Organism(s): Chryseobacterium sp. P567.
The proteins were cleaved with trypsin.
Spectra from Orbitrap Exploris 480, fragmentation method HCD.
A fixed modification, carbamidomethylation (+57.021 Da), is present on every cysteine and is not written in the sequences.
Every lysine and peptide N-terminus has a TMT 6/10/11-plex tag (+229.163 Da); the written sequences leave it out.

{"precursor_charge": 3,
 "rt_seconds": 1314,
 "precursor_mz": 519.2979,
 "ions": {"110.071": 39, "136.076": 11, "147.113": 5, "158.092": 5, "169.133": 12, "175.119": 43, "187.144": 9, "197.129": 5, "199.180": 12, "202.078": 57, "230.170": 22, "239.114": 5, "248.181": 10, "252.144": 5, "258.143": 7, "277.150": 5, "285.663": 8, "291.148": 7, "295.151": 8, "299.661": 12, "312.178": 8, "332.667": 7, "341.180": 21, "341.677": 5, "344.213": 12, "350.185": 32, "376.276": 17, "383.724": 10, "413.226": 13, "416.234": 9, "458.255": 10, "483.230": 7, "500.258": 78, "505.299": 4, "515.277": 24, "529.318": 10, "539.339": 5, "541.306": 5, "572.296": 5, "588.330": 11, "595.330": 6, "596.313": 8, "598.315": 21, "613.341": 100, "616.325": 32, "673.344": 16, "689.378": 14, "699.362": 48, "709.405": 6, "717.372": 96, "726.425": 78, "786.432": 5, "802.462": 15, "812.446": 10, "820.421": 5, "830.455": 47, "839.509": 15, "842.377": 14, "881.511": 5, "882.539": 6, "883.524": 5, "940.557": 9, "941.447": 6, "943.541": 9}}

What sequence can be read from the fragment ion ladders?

Precursor: m/z 519.2979; charge: 3+; neutral mass: 1554.872 Da.

y ions, from the C-terminus, starting at water plus a proton (19.018):
y1 175.119: +156.101 = R
y2 312.178: +137.059 = H
y3 413.226: +101.048 = T
y4 500.258: +87.032 = S
y5 613.341: +113.083 = L/I
y6 726.425: +113.084 = L/I
y7 839.509: +113.084 = L/I
y8 940.557: +101.048 = T
MH+ - last y ion: 615.32 = a gap, not read here

In the b series, reading runs from the N-terminus and begins at a proton (1.007):
b1 344.213: +343.206 = N with the terminal +229.16
b2 458.255: +114.042 = N
b3 515.277: +57.022 = G
b4 616.325: +101.048 = T
b5 717.372: +101.047 = T
b6 830.455: +113.083 = L/I
b7 943.541: +113.086 = L/I

The matched peptide is NNGTTIILSTHR, calculated mass 1554.868 Da. These steps cannot tell L from I.

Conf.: 99%
Fragment annotation:
  613.34 y5
  717.37 b5
  500.26 y4
  726.43 y6
  699.36 b5-H2O
  830.46 b6
  175.12 y1
  110.07 imm H
  616.33 b4
  515.28 b3
  230.17 tag ion
  598.32 b4-H2O
  839.51 y7
  802.46 a6
  689.38 a5
  413.23 y3
  344.21 b1
  588.33 a4
  458.26 b2
  812.45 b6-H2O
  943.54 b7
  940.56 y8
  312.18 y2
  295.15 y2-NH3
  596.31 y5-NH3
  483.23 y4-NH3
  595.33 y5-H2O
  709.41 y6-NH3
  158.09 y1-NH3
  541.31 y10-NH3(2+)
  239.11 TH internal